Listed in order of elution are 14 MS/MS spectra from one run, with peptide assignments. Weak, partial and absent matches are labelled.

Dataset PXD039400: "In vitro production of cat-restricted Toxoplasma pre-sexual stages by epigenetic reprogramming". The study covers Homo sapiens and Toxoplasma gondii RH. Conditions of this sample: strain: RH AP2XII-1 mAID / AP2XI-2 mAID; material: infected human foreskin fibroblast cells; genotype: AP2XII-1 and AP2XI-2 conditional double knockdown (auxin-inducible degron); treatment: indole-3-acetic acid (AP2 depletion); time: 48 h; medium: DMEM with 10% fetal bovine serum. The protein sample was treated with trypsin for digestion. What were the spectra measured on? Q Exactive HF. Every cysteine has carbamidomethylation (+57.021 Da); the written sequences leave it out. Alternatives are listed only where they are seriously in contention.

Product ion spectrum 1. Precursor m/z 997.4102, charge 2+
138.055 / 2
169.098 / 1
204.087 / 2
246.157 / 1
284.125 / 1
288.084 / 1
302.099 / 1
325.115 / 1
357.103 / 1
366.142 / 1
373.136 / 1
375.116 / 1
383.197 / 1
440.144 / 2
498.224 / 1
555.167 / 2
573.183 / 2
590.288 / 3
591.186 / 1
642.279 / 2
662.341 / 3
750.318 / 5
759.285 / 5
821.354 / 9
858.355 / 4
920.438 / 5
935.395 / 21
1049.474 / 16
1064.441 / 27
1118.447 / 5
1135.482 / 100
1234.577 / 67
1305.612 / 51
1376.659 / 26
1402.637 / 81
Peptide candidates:
* DDGSTDPAVAENACGSAEAR picked at isotope +1, 0.90
PTMs: only the fixed ones
Formula: C76H121N25O36S
Intensity explained: 60%
Bonds covered: 11 of 19
Ion assignments: 246.157 is y2 | 590.288 is y6 | 750.318 is y7 | 821.354 is y8 | 935.395 is y9 | 1064.441 is y10 | 1135.482 is y11 | 1402.637 is y14 | 288.084 is b3 | 375.116 is b4 | 591.186 is b6 | 759.285 is b8 | 858.355 is b9 | 1118.447 is y11-NH3 | 357.103 is b4-H2O | 573.183 is b6-H2O | 169.098 is internal-PA | 284.125 is internal-DPA

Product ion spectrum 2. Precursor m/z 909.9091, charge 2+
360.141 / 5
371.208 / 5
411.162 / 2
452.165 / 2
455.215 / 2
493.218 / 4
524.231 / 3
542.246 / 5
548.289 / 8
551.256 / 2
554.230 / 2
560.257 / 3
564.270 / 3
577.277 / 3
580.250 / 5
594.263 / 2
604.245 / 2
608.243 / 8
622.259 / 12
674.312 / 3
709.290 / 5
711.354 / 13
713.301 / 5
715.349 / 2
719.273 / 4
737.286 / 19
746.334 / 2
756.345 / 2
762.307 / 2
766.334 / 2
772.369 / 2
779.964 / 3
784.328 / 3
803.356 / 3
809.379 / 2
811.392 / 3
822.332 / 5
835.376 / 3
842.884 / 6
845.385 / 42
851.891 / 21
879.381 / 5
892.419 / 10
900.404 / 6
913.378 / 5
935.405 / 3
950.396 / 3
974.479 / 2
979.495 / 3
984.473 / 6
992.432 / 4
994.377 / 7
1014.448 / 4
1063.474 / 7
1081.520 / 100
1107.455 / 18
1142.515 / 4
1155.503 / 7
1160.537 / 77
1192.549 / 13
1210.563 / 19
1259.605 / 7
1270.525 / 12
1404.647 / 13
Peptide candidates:
* DPNSGHEPCIYCQLK picked at isotope +1, 0.99
PTMs: only the fixed ones
Formula: C76H116N22O26S2
Intensity explained: 57%
Bonds covered: 11 of 14
Ion assignments: 548.289 is y4 | 711.354 is y5 | 984.473 is y7 | 1081.520 is y8 | 1210.563 is y9 | 674.312 is y10^2+ | 1404.647 is y11 | 746.334 is y12^2+ | 803.356 is y13^2+ | 851.891 is y14^2+ | 608.243 is b6 | 737.286 is b7 | 994.377 is b9 | 1107.455 is b10 | 554.230 is b10^2+ | 1270.525 is b11 | 1192.549 is y9-H2O | 842.884 is y14-H2O^2+ | 719.273 is b7-H2O | 360.141 is b7-H2O^2+ | 580.250 is a6 | 709.290 is a7 | 900.404 is p-H2O^2+ | 411.162 is internal-SGHE | 493.218 is internal-PNSGH | 622.259 is internal-PNSGHE | 822.332 is internal-PCIYCQ

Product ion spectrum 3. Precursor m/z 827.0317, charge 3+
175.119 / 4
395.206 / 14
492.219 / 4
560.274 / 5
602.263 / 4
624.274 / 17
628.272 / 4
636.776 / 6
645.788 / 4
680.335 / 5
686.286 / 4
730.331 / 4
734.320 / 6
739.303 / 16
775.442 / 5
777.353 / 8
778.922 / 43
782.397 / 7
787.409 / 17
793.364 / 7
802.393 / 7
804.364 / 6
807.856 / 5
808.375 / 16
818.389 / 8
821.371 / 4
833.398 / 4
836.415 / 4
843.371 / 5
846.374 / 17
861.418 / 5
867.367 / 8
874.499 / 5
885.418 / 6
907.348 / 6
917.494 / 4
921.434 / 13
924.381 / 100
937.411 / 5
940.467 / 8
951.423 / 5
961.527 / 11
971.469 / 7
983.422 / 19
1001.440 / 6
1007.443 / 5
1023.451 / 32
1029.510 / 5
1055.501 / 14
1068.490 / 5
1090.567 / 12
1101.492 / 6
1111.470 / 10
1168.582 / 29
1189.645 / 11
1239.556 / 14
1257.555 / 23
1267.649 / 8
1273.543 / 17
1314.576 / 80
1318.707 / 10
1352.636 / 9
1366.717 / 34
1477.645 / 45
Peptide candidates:
* QSFNQSTAHYGSFVGQDNDGYR picked at isotope +1, 0.98
PTMs: none
Formula: C106H148N32O38
Intensity explained: 47%
Bonds covered: 13 of 21
Ion assignments: 175.119 is y1 | 395.206 is y3 | 624.274 is y5 | 739.303 is y6 | 867.367 is y7 | 924.381 is y8 | 1023.451 is y9 | 1257.555 is y11 | 1314.576 is y12 | 1477.645 is y13 | 807.856 is y14^2+ | 843.371 is y15^2+ | 937.411 is y17^2+ | 1001.440 is b9 | 492.219 is y4-H2O | 907.348 is y8-NH3 | 846.374 is b8-H2O | 602.263 is b11-H2O^2+ | 645.788 is b12-H2O^2+

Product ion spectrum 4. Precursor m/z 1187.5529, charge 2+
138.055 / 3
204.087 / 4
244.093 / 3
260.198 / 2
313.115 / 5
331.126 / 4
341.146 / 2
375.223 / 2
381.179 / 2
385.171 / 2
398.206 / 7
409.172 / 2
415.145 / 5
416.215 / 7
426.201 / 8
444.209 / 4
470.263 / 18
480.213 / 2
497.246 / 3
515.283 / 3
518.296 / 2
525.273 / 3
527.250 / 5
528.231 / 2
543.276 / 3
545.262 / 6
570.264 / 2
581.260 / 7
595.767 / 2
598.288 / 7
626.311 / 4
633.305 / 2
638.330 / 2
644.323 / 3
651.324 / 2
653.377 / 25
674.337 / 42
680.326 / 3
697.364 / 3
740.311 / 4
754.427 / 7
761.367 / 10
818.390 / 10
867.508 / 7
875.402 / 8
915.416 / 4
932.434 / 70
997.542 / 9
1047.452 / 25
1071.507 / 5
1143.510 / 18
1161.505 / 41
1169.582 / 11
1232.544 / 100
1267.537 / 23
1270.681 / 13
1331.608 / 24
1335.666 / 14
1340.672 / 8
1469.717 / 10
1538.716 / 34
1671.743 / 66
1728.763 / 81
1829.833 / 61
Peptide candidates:
* GGESIVTGPENVANDGGGSPSDDLK picked at isotope +2, 0.99
PTMs: none
Formula: C96H154N28O42
Intensity explained: 70%
Bonds covered: 17 of 24
Ion assignments: 260.198 is y2 | 375.223 is y3 | 674.337 is y6 | 761.367 is y7 | 818.390 is y8 | 875.402 is y9 | 932.434 is y10 | 1047.452 is y11 | 1161.505 is y12 | 581.260 is y12^2+ | 1232.544 is y13 | 1331.608 is y14 | 1671.743 is y17 | 1728.763 is y18 | 1829.833 is y19 | 915.416 is y19^2+ | 244.093 is b3 | 331.126 is b4 | 444.209 is b5 | 543.276 is b6 | 644.323 is b7 | 313.115 is b4-H2O | 426.201 is b5-H2O | 525.273 is b6-H2O | 626.311 is b7-H2O | 416.215 is a5 | 515.283 is a6 | 341.146 is internal-PEN | 385.171 is internal-TGPE | 415.145 is internal-PSDD | 528.231 is internal-PSDDL

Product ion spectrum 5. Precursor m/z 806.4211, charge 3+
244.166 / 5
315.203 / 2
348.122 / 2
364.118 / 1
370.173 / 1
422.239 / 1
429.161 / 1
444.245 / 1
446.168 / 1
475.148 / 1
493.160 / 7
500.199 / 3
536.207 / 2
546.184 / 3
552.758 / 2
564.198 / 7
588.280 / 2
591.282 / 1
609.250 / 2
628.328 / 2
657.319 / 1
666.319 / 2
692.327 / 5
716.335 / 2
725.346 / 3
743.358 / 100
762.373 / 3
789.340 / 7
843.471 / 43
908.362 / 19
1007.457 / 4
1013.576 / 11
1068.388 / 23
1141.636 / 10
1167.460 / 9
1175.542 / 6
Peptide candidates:
* ASGPGSSHPTAGPAVGAGLPSSVAVGAR picked at isotope +2, 0.90
PTMs: none
Formula: C102H167N33O35
Intensity explained: 28%
Bonds covered: 8 of 27
Ion assignments: 843.471 is y9 | 422.239 is y9^2+ | 1013.576 is y11 | 1141.636 is y13 | 370.173 is b5 | 1007.457 is b12 | 552.758 is b13^2+ | 1175.542 is b14 | 588.280 is b14^2+ | 666.319 is b16^2+ | 657.319 is b16-H2O^2+

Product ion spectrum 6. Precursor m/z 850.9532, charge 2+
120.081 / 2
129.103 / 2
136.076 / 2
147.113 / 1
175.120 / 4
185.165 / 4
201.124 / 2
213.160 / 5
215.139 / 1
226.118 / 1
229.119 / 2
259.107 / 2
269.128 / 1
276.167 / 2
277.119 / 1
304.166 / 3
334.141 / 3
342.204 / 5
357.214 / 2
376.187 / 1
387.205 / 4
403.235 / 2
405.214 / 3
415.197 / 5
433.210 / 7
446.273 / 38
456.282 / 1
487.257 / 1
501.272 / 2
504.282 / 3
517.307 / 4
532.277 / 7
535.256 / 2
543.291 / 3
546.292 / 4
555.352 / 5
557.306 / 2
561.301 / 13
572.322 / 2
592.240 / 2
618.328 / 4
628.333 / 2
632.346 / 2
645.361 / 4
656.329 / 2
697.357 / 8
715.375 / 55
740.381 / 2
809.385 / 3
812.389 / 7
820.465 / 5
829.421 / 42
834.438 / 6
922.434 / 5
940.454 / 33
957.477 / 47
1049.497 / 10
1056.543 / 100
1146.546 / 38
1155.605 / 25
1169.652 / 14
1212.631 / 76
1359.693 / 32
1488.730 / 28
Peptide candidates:
* IVEFGVVQNPGN[Deamidated]GLTR, 0.98
PTMs: deamidation on N12
Formula: C75H121N21O24
Intensity explained: 80%
Bonds covered: 13 of 15
Ion assignments: 175.120 is y1 | 276.167 is y2 | 446.273 is y4 | 561.301 is y5 | 618.328 is y6 | 715.375 is y7 | 829.421 is y8 | 957.477 is y9 | 1056.543 is y10 | 1155.605 is y11 | 1212.631 is y12 | 1359.693 is y13 | 1488.730 is y14 | 213.160 is b2 | 342.204 is b3 | 546.292 is b5 | 645.361 is b6 | 543.291 is y5-H2O | 697.357 is y7-H2O | 812.389 is y8-NH3 | 940.454 is y9-NH3 | 185.165 is a2 | 201.124 is internal-VE-CO | 215.139 is internal-LT | 229.119 is internal-VE | 259.107 is internal-EF-H2O | 269.128 is internal-NPG | 277.119 is internal-EF | 304.166 is internal-FGV | 334.141 is internal-EFG | 376.187 is internal-VEF | 403.235 is internal-FGVV | 433.210 is internal-VEFG | 120.081 is imm. F

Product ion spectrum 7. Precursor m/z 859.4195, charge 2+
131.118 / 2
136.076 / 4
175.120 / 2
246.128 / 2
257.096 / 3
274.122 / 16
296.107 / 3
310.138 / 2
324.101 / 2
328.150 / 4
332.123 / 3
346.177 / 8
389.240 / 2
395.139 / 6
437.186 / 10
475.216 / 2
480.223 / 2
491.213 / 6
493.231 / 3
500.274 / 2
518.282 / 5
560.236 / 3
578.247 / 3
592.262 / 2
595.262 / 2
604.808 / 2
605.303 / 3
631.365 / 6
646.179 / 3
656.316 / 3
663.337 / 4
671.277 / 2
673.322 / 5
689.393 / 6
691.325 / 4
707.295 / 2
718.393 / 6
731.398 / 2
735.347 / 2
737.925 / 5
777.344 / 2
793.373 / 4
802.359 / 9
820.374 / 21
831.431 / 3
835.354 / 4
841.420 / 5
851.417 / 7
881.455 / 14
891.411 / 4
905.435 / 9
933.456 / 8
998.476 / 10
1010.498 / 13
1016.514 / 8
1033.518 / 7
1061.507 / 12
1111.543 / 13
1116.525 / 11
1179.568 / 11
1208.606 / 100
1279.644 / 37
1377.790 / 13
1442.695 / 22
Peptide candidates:
* LCYAPTEYSLEIEK picked at isotope +2, 0.99
PTMs: only the fixed ones
Formula: C77H118N16O26S
Intensity explained: 59%
Bonds covered: 10 of 13
Ion assignments: 389.240 is y3 | 518.282 is y4 | 631.365 is y5 | 718.393 is y6 | 881.455 is y7 | 1010.498 is y8 | 1111.543 is y9 | 1208.606 is y10 | 604.808 is y10^2+ | 1279.644 is y11 | 1442.695 is y12 | 274.122 is b2 | 437.186 is b3 | 835.354 is b7 | 500.274 is y4-H2O | 793.373 is y13-NH3^2+ | 246.128 is a2 | 296.107 is internal-CY-CO | 310.138 is internal-PTE-H2O | 324.101 is internal-CY | 328.150 is internal-PTE | 395.139 is internal-CYA | 491.213 is internal-PTEY | 493.231 is internal-EYSL | 578.247 is internal-PTEYS | 691.325 is internal-PTEYSL | 136.076 is imm. Y

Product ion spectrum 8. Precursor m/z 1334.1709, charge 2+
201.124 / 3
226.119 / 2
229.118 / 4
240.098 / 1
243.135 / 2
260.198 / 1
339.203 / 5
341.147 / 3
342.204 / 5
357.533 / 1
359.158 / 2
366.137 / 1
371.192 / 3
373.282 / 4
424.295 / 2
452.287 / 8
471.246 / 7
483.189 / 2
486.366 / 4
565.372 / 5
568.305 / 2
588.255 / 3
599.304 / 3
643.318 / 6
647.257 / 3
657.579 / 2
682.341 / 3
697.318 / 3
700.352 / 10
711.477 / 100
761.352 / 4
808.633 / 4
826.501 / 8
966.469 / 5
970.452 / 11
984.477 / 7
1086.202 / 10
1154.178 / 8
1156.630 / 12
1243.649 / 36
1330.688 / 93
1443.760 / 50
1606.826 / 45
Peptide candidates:
* DIIEQTSNSAYLSSSNEDPQLLIK picked at isotope +2, 0.99
PTMs: none
Formula: C114H185N29O44
Intensity explained: 87%
Bonds covered: 15 of 23
Ion assignments: 260.198 is y2 | 373.282 is y3 | 486.366 is y4 | 711.477 is y6 | 826.501 is y7 | 1156.630 is y10 | 1243.649 is y11 | 1330.688 is y12 | 1443.760 is y13 | 1606.826 is y14 | 229.118 is b2 | 342.204 is b3 | 471.246 is b4 | 599.304 is b5 | 700.352 is b6 | 682.341 is b6-H2O | 970.452 is b9-H2O | 201.124 is a2 | 226.119 is internal-PQ | 243.135 is internal-IE | 339.203 is internal-PQL | 341.147 is internal-DPQ | 359.158 is internal-EQT | 371.192 is internal-IEQ | 452.287 is internal-PQLL | 565.372 is internal-PQLLI

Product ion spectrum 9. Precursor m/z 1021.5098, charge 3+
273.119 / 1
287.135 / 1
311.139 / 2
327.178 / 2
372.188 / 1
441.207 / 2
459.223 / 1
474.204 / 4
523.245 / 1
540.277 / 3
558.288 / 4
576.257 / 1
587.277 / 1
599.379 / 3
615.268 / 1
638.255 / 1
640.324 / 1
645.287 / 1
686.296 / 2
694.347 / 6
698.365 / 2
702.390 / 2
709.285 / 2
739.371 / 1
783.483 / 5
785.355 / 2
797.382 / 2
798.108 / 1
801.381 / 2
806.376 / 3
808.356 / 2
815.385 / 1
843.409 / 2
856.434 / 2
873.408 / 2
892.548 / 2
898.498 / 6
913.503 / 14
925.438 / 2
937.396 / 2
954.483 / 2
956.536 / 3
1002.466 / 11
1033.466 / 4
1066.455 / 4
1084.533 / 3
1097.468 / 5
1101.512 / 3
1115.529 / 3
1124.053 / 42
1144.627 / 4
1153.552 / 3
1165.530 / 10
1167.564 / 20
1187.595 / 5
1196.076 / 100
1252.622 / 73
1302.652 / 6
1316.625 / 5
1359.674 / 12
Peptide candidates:
* SVSANVIGSPSSALFAADEASSDDRPLLER picked at isotope +1, 0.90
PTMs: none
Formula: C129H209N37O49
Intensity explained: 66%
Bonds covered: 9 of 29
Ion assignments: 783.483 is y6 | 898.498 is y7 | 1187.595 is y10 | 694.347 is y12^2+ | 1124.053 is y21^2+ | 1167.564 is y22^2+ | 1196.076 is y23^2+ | 1252.622 is y24^2+ | 459.223 is b5 | 558.288 is b6 | 287.135 is y2-NH3 | 1115.529 is y21-NH3^2+ | 441.207 is b5-H2O | 540.277 is b6-H2O | 273.119 is internal-SAN | 372.188 is internal-VSAN

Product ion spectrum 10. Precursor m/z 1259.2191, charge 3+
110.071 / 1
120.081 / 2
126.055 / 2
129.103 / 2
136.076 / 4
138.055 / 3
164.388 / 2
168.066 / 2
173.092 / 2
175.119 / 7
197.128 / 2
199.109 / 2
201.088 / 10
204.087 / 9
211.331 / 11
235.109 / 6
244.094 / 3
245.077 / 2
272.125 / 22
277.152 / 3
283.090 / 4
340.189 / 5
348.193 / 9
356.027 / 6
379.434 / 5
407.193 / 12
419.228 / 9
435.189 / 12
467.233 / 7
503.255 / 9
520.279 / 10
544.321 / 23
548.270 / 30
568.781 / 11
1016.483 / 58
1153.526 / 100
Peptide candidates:
* AEAYLIEEM[Oxidation]YDEAIQDYETAQEHNENDQQIR picked at isotope +1, 0.80
* other, 0.20
Ion assignments: 175.119 is y1 | 544.321 is y4 | 1016.483 is y8 | 1153.526 is y9 | 201.088 is b2 | 272.125 is b3 | 435.189 is b4 | 548.270 is b5 | 173.092 is a2 | 407.193 is a4 | 520.279 is a5 | 235.109 is internal-AY | 244.094 is internal-QD | 245.077 is internal-DE | 348.193 is internal-AYL | 110.071 is imm. H | 136.076 is imm. Y

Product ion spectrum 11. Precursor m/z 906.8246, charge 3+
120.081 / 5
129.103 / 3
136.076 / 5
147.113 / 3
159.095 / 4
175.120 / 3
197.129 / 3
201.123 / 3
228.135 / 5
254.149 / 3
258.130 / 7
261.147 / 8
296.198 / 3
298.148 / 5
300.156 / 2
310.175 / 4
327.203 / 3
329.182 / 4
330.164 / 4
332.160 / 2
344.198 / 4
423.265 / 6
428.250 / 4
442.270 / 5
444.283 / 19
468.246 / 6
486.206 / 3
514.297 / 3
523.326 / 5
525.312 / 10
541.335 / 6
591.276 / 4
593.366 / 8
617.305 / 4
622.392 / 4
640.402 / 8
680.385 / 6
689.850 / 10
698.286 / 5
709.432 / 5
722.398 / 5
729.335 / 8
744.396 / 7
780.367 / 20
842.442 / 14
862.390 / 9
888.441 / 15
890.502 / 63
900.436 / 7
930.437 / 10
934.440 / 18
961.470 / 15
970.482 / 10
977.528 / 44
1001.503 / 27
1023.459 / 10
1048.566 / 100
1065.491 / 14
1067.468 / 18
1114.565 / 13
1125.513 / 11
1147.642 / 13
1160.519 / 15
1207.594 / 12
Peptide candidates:
* LTVQVVSVQNLDDASVASPAEGLLYK picked at isotope +2, 0.85
* other, 0.15
PTMs: none
Formula: C120H198N30O41
Intensity explained: 47%
Bonds covered: 12 of 25
Ion assignments: 147.113 is y1 | 310.175 is y2 | 423.265 is y3 | 593.366 is y5 | 722.398 is y6 | 890.502 is y8 | 977.528 is y9 | 1048.566 is y10 | 1147.642 is y11 | 442.270 is b4 | 541.335 is b5 | 640.402 is b6 | 129.103 is y1-H2O | 197.129 is b2-H2O | 296.198 is b3-H2O | 523.326 is b5-H2O | 622.392 is b6-H2O | 709.432 is b7-H2O | 201.123 is internal-TV | 228.135 is internal-VQ | 300.156 is internal-EGL | 327.203 is internal-VQV | 329.182 is internal-TVQ | 428.250 is internal-TVQV | 468.246 is internal-PAEGL | 136.076 is imm. Y

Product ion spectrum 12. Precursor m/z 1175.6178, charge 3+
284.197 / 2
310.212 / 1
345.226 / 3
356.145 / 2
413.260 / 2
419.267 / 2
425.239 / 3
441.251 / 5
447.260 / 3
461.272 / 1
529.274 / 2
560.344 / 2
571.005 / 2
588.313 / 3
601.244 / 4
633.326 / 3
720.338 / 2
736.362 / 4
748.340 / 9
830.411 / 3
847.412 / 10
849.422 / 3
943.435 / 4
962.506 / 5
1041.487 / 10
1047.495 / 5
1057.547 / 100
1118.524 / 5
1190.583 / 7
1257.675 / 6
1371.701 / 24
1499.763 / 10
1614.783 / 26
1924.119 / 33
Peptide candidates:
* LVAYIPTDTDAPPFVPVLDQGGSLPIVCGADIGR picked at isotope +1, 0.90
PTMs: only the fixed ones
Formula: C159H251N39O49S
Intensity explained: 72%
Bonds covered: 13 of 33
Ion assignments: 345.226 is y3 | 588.313 is y6 | 748.340 is y7 | 847.412 is y8 | 1057.547 is y10 | 529.274 is y10^2+ | 1257.675 is y12 | 1371.701 is y14 | 1499.763 is y15 | 1614.783 is y16 | 962.506 is y19^2+ | 284.197 is b3 | 447.260 is b4 | 560.344 is b5 | 419.267 is a4 | 310.212 is internal-PVL | 425.239 is internal-PVLD | 441.251 is internal-PPFV | 601.244 is internal-PTDTDA

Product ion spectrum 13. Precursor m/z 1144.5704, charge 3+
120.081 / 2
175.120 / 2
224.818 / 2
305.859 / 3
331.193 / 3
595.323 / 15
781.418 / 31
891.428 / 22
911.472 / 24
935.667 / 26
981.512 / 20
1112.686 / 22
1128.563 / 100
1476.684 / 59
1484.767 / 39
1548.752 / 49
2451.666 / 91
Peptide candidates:
* ETDELFRPPLEDTIVQASNFFAESVGSLYR picked at isotope +1, 0.55
* other, 0.45
Ion assignments: 175.120 is y1 | 595.323 is y5 | 781.418 is y7 | 981.512 is y9 | 1128.563 is y10 | 1476.684 is y13 | 891.428 is b7 | 120.081 is imm. F

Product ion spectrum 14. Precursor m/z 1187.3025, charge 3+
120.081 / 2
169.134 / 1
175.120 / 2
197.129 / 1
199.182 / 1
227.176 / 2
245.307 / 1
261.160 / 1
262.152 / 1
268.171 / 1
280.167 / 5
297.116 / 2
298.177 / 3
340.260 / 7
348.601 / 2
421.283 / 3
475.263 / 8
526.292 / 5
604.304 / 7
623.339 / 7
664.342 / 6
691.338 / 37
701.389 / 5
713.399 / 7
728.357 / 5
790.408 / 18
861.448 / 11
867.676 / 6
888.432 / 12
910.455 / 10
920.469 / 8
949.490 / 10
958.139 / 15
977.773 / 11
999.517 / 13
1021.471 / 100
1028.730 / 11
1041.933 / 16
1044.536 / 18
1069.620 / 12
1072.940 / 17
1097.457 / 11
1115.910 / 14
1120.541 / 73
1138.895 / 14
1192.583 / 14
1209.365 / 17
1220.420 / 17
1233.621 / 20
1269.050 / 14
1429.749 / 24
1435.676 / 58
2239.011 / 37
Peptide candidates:
* LLLFPEPPLLSDASFAPVTIDSLVCAVSEGGVSR picked at isotope +3, 0.90
PTMs: only the fixed ones
Formula: C161H258N38O50S
Intensity explained: 51%
Bonds covered: 13 of 33
Ion assignments: 175.120 is y1 | 262.152 is y2 | 475.263 is y5 | 604.304 is y6 | 691.338 is y7 | 790.408 is y8 | 861.448 is y9 | 1021.471 is y10 | 1120.541 is y11 | 1233.621 is y12 | 1435.676 is y14 | 227.176 is b2 | 340.260 is b3 | 199.182 is a2 | 169.134 is internal-PV-CO | 197.129 is internal-PV | 261.160 is internal-LF | 280.167 is internal-PVT-H2O | 298.177 is internal-PVT | 421.283 is internal-PPLL | 623.339 is internal-PPLLSD | 120.081 is imm. F